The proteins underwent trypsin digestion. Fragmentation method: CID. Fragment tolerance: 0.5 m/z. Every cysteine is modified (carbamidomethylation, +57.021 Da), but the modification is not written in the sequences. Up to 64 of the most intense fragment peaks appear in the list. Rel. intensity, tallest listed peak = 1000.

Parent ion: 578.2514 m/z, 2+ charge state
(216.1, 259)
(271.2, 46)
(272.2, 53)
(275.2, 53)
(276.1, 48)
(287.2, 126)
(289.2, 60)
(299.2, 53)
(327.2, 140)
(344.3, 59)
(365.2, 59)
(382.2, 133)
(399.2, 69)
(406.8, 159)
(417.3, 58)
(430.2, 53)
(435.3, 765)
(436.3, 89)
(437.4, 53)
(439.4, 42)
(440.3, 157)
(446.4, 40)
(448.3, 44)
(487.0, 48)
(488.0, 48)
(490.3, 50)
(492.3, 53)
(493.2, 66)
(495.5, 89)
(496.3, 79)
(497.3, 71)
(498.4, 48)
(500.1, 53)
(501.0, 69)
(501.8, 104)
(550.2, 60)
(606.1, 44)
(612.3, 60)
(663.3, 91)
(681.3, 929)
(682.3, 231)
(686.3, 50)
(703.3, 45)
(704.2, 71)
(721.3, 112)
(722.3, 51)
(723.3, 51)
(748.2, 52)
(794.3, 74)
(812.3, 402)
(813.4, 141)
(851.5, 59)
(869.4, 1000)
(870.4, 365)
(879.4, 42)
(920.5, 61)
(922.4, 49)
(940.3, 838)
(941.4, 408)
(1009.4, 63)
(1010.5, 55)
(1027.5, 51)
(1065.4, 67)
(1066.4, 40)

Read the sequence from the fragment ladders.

Charge 2+ and m/z 578.2514 put the neutral mass of the precursor at 1154.488 Da.

Beginning at water plus a proton (19.018), read the y ions from the C-terminus:
y2 275.2: +256.2 = maybe K/Q + K/Q
y4 550.2: +275.0 = a gap consistent with C(+57.02) + D, or F + K/Q, or K/Q + M(+15.99)
y5 681.3: +131.1 = M
y6 812.3: +131.0 = M
y7 869.4: +57.1 = G
y8 940.3: +70.9 = A
The gap from the last y ion to the whole peptide (MH+) is 215.2, which corresponds to a gap consistent with K/Q + S, or N + T

In the b series, reading runs from the N-terminus and begins at a proton (1.007):
b2 216.1: +215.1 = a gap consistent with K/Q + S, or N + T
b3 287.2: +71.1 = A
b4 344.3: +57.1 = G
b? 721.3: +377.0 = a gap of unknown composition
b? 1009.4: +288.1 = a gap consistent with C(+57.02) + K/Q
Gap from the last b ion to MH+ - H2O: 128.1 = K/Q

Across the two ladders, b 721.3 to the complement of y 550.2: 115.0 = D
Across the two ladders, b 721.3 to the complement of y 275.2: 160.0 = C(+57.02)
Across the two ladders, b 1009.4 to the complement of y 275.2: 128.1 = K/Q

Putting the steps together: <gap 215.1>AGMMDC(K/Q)(K/Q). This is not a full sequence.

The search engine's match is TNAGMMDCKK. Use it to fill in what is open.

215.1: TN, 215.091 by calculation
Whole peptide: calculated 1154.488 Da, measured 1154.488.

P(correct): 99%
Ion assignments: 216.1: b2 | 275.2: y2 | 287.2: b3 | 327.2: b4-NH3 | 344.3: b4 | 406.8: y6^2 | 417.3: y3-H2O | 435.3: y3 or y7^2 | 550.2: y4 | 663.3: y5-H2O | 681.3: y5 | 682.3: y5 13C | 703.3: b7-H2O | 704.2: b7-NH3 | 721.3: b7 | 722.3: b7 13C | 794.3: y6-H2O | 812.3: y6 | 813.4: y6 13C | 869.4: y7 | 870.4: y7 13C | 922.4: y8-H2O | 940.3: y8 | 941.4: y8 13C | 1009.4: b9